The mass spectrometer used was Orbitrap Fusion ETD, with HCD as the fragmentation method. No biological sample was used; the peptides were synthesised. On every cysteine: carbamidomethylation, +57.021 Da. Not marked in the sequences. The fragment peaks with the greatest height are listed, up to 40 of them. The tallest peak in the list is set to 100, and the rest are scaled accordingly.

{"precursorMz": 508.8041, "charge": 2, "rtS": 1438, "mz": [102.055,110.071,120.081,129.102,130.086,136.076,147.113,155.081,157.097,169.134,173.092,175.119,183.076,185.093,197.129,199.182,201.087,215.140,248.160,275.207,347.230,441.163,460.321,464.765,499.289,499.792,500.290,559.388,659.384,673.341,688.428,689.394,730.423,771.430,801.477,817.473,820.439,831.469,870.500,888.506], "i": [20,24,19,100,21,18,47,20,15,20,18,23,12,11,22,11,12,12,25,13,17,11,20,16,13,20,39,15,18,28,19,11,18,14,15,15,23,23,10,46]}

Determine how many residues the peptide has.
It has 9 residues.

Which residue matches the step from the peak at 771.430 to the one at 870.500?
The gap amounts to 99.070; the matching residue is valine (V) at residue mass 99.068.

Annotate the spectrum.
y1 +K (147.11); y7 (801.48); y8 +S (888.51); b7 (771.43); b8 +V (870.50); y1-H2O (129.10); y1-NH3 (130.09); precursor-NH3++ (500.29); imm E (102.06)

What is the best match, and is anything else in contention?
KSEIVDVVK
Probability correct: 99%

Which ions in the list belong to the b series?
b7 and b8.

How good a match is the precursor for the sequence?
The deviation from the calculated m/z of 508.8030 is +2.2 ppm.

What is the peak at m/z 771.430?
At m/z 771.430 the ion is b7, which denotes the first 7 residues (KSEIVDV), charge 1+.

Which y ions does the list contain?
y1, y7 and y8.